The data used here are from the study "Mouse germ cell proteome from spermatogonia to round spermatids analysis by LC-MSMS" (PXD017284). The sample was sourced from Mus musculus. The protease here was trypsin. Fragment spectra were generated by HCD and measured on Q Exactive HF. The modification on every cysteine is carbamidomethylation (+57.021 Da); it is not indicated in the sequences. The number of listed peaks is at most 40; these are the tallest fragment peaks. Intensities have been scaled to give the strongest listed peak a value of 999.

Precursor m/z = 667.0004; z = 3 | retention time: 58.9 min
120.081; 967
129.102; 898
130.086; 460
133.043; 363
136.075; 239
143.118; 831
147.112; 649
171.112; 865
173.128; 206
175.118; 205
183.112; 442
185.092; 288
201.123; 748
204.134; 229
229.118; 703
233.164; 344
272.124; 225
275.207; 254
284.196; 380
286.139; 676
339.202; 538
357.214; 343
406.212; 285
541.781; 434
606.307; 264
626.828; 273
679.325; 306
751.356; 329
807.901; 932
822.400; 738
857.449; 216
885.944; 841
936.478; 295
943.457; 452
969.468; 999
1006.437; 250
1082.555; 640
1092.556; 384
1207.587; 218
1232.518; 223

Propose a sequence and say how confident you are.
* LDGVILRPEPDDLCCVK (99%)

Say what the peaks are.
129.10 y1-H2O, 130.09 y1-NH3, 133.04 immonium C(cam), 147.11 y1, 201.12 a2, 229.12 b2, 272.12 int. DGV, 286.14 b3, 406.21 y3, 679.33 y5, 751.36 y12²⁺, 807.90 y13²⁺, 885.94 y15²⁺, 943.46 y16²⁺, 1006.44 y8, 1232.52 y10

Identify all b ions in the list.
b2 and b3.

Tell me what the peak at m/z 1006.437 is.
m/z 1006.437 = y8; the last 8 residues (PDDLCCVK), charge 1+.

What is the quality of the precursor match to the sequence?
Calculated m/z 667.0044 implies an error of -6.0 ppm.